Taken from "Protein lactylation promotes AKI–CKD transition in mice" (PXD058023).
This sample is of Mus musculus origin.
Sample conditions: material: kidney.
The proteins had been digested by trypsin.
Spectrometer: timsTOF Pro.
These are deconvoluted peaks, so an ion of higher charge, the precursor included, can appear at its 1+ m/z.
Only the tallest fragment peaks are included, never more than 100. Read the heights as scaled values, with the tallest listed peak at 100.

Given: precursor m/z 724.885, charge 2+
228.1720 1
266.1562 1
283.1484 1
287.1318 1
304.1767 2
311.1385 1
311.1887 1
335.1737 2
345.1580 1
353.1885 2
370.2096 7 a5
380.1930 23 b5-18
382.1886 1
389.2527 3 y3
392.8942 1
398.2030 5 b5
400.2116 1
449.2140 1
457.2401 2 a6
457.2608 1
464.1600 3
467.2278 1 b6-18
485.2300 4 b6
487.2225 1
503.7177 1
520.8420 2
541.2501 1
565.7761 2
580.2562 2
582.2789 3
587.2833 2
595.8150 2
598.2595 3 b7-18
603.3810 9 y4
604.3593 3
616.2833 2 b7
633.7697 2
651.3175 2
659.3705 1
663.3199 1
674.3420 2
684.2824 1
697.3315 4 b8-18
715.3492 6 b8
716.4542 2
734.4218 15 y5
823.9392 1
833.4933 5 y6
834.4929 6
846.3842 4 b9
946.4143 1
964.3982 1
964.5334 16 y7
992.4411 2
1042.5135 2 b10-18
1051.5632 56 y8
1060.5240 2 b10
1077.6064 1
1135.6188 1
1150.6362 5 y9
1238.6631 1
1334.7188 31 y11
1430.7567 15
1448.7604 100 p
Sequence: GGPSVSMVMK(hib)TLR
Confidence: 0.90
Modified residues: hydroxyisobutyrylation on K10
Cleavages seen: 8 of 12
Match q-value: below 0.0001
Species: Mus musculus
Measured neutral mass: 1447.755 Da
Order not fixed by the main ion series: P3-S4, T11-R13